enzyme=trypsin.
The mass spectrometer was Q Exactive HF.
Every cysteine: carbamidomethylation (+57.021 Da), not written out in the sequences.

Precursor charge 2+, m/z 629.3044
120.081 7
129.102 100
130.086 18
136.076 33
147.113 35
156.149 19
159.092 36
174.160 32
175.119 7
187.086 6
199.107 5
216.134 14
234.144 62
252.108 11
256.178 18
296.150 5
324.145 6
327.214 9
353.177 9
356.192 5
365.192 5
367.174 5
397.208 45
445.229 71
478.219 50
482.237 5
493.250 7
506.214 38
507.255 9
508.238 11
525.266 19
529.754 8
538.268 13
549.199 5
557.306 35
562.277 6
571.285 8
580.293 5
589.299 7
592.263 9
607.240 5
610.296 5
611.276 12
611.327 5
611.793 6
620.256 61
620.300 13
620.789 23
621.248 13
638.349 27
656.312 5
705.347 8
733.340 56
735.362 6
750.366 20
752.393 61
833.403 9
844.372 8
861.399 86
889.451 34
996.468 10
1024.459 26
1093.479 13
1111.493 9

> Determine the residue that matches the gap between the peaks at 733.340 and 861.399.
The match is glutamine (Q): gap 128.059, residue mass 128.059.

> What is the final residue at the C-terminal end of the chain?
Lysine, i.e. K.

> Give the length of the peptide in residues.
10 residues long.

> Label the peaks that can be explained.
129.102 -> y1-H2O, 861.399 -> b7, 445.229 -> y7²⁺, 234.144 -> y2, 620.256 -> b5, 752.393 -> y6, 733.340 -> b6, 478.219 -> a4, 397.208 -> y3, 506.214 -> b4, 159.092 -> immonium W, 147.113 -> y1, 889.451 -> y7, 136.076 -> immonium Y, 638.349 -> y5, 1024.459 -> b8, 620.789 -> precursor-NH3²⁺, 525.266 -> y4, 130.086 -> y1-NH3, 216.134 -> y2-H2O, 1093.479 -> b9-H2O, 538.268 -> y8²⁺, 620.300 -> precursor-H2O²⁺, 508.238 -> y4-NH3, 252.108 -> HN internal, 996.468 -> a8, 833.403 -> a7, 507.255 -> y4-H2O, 1111.493 -> b9, 592.263 -> a5, 705.347 -> a6, 529.754 -> y8-NH3²⁺, 844.372 -> b7-NH3, 493.250 -> HNLQ internal, 735.362 -> y6-NH3, 324.145 -> WH internal, 356.192 -> NLQ internal, 367.174 -> b6²⁺, 296.150 -> WH-CO internal, 365.192 -> HNL internal

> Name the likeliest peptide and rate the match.
1. (pyro)-QAWHNLQYSK (prob. 99%)

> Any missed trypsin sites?
Missed cleavages: none.

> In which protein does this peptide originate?
Pyridoxamine 5'-phosphate oxidase family protein (ACX51_04990, A0A1J3C2L1, Lacticaseibacillus paracasei), residues 53 to 62 (not unique: other genes encoding it, 3).